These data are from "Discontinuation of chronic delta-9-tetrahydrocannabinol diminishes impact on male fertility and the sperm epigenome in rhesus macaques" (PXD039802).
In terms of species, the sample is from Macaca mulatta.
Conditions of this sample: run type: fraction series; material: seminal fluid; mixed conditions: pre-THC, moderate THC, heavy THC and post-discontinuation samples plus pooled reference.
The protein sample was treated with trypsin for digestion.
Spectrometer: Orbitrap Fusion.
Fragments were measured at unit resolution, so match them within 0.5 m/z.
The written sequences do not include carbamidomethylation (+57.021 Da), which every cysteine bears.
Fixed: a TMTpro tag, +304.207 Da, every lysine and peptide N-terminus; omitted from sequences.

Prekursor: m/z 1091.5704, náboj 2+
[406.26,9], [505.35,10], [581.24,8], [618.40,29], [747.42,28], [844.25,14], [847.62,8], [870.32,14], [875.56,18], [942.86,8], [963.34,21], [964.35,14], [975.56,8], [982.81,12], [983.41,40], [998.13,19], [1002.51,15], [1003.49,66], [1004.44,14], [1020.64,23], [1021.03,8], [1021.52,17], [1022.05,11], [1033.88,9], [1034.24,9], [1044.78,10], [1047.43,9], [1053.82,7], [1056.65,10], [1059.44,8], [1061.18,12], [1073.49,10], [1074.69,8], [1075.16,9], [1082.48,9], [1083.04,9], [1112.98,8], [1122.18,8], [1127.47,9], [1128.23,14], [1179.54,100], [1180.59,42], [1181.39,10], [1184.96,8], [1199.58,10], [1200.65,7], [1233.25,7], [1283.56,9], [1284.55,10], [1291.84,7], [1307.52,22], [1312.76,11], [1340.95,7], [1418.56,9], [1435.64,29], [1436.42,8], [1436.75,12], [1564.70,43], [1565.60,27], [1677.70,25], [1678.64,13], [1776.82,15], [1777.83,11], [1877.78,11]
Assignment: TVIEQQPVLCEVFCR, 99%
PTMs: only the fixed ones | Elemental formula: C89[13C]7H157N23[15N]2O28S2 | Calculated monoisotopic mass: 2181.1247 Da | Matched intensity: 59% | Backbone bonds with an ion: 9 of 14 | Neutral mass: 2181.126 Da | Order taken from the database: P7-V8, C10-E11, V12-R15
Labelled peaks:
406.26 → b1
505.35 → b2
581.24 → y4
618.40 → b3
747.42 → b4
870.32 → y6
875.56 → b5
975.56 → a6
983.41 → y7
1003.49 → b6
1004.44 → b6 13C
1179.54 → y9
1180.59 → y9 13C
1199.58 → b8
1200.65 → b8 13C
1307.52 → y10
1312.76 → b9
1435.64 → y11
1564.70 → y12
1565.60 → y12 13C
1677.70 → y13
1678.64 → y13 13C
1776.82 → y14
1777.83 → y14 13C